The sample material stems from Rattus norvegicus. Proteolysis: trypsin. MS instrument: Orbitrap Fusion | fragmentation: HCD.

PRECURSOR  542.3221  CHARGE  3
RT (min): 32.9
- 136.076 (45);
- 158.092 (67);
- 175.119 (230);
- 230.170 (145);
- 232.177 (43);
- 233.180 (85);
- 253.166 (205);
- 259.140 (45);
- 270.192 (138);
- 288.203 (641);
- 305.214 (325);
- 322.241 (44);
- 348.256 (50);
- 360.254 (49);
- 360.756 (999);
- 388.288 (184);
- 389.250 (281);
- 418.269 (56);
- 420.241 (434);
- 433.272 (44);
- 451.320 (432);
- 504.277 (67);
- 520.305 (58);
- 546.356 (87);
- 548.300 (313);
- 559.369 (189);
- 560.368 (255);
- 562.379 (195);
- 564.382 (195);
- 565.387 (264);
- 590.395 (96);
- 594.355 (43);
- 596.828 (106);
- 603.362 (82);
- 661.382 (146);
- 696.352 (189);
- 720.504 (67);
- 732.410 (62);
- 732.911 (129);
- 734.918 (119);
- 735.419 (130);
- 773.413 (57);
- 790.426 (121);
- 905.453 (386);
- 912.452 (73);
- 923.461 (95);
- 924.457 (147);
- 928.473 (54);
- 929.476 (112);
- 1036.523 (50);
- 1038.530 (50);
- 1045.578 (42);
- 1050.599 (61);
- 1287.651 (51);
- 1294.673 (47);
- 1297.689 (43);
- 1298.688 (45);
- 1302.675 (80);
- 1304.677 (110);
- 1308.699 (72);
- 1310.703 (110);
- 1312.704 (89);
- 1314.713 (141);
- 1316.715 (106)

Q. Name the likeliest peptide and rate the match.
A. [+304.2071]-DQLEDLRK[+304.2071], 0.98

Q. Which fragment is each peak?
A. cleaved tag (305.21), y(3)^2 (360.76), y(4)^2 (418.27), b(1) (420.24), y(1) (451.32), a(2) (520.31), b(2) (548.30), y(2)-17 (590.40), y(7)-18^2 (594.36), y(7)^2 (603.36), b(3) (661.38), y(3) (720.50), b(4) (790.43), b(5) (905.45)

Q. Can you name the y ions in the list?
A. y1, y3, y4 and y7.

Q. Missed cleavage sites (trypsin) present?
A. Missed cleavage count: 1; located after R7.

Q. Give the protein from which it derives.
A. Rho-associated protein kinase 1 (Rock1, Q63644), residues 521 to 528.

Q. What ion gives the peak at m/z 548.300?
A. The peak at m/z 548.300 comes from b(2), that is, the first 2 residues (DQ), charge 1+.